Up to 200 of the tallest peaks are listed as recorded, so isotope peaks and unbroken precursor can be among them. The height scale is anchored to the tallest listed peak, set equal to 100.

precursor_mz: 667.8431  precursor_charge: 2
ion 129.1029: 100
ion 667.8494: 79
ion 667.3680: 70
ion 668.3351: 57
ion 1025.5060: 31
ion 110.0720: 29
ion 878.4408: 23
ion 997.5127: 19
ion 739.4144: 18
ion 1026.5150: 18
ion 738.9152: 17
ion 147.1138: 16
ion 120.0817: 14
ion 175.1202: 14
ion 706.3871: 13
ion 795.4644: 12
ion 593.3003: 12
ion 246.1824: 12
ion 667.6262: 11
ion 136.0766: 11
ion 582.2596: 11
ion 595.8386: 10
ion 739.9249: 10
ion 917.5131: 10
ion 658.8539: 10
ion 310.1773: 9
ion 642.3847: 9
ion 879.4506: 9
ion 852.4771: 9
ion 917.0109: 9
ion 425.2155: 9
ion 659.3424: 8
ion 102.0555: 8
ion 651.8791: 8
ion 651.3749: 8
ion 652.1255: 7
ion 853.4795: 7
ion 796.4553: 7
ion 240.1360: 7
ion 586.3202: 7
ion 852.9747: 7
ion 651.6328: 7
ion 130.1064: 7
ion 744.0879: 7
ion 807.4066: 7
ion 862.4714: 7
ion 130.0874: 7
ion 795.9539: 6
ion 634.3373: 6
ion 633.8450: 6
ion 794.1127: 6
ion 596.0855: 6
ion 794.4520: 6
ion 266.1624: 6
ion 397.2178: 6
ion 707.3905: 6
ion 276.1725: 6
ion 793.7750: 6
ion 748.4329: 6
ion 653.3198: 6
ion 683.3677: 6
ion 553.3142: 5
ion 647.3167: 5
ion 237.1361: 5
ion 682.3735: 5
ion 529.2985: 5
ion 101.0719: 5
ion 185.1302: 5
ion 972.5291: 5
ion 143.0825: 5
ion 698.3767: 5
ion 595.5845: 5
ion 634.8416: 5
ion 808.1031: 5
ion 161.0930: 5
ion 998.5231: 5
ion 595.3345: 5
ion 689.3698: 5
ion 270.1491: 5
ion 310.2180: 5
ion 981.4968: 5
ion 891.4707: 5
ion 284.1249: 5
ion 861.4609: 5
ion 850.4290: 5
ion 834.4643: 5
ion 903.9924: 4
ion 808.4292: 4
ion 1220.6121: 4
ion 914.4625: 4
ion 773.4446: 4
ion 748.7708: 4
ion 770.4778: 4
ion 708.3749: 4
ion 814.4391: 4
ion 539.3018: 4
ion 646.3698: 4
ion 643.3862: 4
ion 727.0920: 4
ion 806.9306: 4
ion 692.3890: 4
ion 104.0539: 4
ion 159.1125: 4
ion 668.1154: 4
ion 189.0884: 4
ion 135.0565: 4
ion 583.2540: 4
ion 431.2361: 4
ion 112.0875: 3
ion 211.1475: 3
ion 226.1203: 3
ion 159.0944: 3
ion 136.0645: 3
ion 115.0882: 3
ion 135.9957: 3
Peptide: ETFRTTAAFKY, 80%; alternatively none of these, 20%
Neutral mass: 1333.672 Da
Peak annotations: 102.06 (a(1)), 112.09 (imm(R-NH3)), 120.08 (imm(F)), 136.08 (imm(Y)), 310.18 (y(2)), 807.41 (b(7)), 878.44 (b(8)), 879.45 (b(8) 13C), 997.51 (a(9)), 998.52 (a(9) 13C), 1025.51 (b(9)), 1026.52 (b(9) 13C)

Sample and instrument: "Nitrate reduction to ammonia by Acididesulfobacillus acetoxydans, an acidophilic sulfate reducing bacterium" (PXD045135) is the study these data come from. The sample derives from Acididesulfobacillus acetoxydans. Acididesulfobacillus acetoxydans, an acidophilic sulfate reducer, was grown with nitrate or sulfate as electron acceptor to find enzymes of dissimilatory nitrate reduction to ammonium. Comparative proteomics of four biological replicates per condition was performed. Sample conditions: strain: DSM 29876; material: cells; medium: anoxic basal medium with glycerol and yeast extract; time: mid-exponential phase; treatment: sulfate as electron acceptor (20 mM sulfate). The sample was digested using trypsin. The mass spectrometer used was Orbitrap Exploris 480, with HCD as the fragmentation method.